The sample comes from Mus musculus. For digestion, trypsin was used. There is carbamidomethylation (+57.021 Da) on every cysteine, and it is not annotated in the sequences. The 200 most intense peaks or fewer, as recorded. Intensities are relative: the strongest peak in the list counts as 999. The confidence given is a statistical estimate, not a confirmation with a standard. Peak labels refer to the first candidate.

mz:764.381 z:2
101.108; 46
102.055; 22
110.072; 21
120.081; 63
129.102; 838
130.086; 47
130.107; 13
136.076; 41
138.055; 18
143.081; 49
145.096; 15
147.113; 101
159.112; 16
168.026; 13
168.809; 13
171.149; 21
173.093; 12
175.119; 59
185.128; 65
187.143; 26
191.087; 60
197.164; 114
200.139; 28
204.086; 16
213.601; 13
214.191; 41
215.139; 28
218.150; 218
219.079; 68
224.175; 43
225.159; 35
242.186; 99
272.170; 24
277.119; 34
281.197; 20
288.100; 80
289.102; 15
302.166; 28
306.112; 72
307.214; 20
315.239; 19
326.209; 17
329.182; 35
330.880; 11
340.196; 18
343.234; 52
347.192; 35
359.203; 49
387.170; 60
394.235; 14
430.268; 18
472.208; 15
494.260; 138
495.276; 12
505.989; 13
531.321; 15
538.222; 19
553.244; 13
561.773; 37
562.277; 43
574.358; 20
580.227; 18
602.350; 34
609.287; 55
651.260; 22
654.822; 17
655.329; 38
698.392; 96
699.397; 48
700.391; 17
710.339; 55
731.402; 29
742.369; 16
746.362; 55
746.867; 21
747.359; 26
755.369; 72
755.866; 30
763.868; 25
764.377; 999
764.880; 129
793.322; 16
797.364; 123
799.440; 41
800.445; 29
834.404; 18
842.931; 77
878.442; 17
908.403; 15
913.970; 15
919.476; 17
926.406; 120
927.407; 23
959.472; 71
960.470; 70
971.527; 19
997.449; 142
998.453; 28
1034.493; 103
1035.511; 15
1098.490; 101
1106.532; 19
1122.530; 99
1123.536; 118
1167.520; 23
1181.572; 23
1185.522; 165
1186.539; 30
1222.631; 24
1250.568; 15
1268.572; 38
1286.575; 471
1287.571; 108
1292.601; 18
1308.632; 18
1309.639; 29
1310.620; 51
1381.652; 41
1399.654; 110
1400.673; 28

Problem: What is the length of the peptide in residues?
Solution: Residues: 14.

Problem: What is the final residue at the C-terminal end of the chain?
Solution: K, that is, lysine.

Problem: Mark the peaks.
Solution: 147.113 = y1 +K, 218.150 = y2 +A, 347.192 = y3 +E, 494.260 = y4 +F, 609.287 = y5 +D, 710.339 = y6 +T, 797.364 = y7 +S, 926.406 = y8 +E, 997.449 = y9 +A, 1098.490 = y10 +T, 1185.522 = y11 +S, 1286.575 = y12 +T, 1399.654 = y13 +I, 242.186 = b2 +KI, 343.234 = b3 +T, 430.268 = b4 +S, 531.321 = b5 +T, 602.350 = b6 +A, 731.402 = b7 +E, 919.476 = b9 +ST, 1034.493 = b10 +D, 1181.572 = b11 +F, 1310.620 = b12 +E, 1381.652 = b13 +A, 129.102 = y1-H2O, 130.086 = y1-NH3, 200.139 = y2-H2O, 329.182 = y3-H2O, 908.403 = y8-H2O, 1167.520 = y11-H2O, 1268.572 = y12-H2O, 224.175 = b2-H2O, 225.159 = b2-NH3, 326.209 = b3-NH3, 1292.601 = b12-H2O, 101.108 = a1, 214.191 = a2, 315.239 = a3, 574.358 = a6, 755.369 = prec-H2O²⁺, 764.377 = prec²⁺, 145.096 = internal-TA-CO, 173.093 = internal-TA, 187.143 = internal-IT-CO, 215.139 = internal-IT, 277.119 = internal-FE, 102.055 = Imm-E, 120.081 = Imm-F, 130.107 = y1-H2O M+1, 755.866 = prec-H2O²⁺ M+1, 764.880 = prec²⁺ M+1, 927.407 = y8 M+1, 998.453 = y9 M+1, 1287.571 = y12 M+1

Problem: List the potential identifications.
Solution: KITSTAESTDFEAK (near certain)
Looks chimeric with: SMSVYCTPNKPSR/2 at m/z 763.86, with 175.119 = y1, 219.079 = b2, 306.112 = b3, 359.203 = y3, 698.392 = y6, 799.440 = y7, 959.472 = y8, 1122.530 = y9, 1308.632 = y11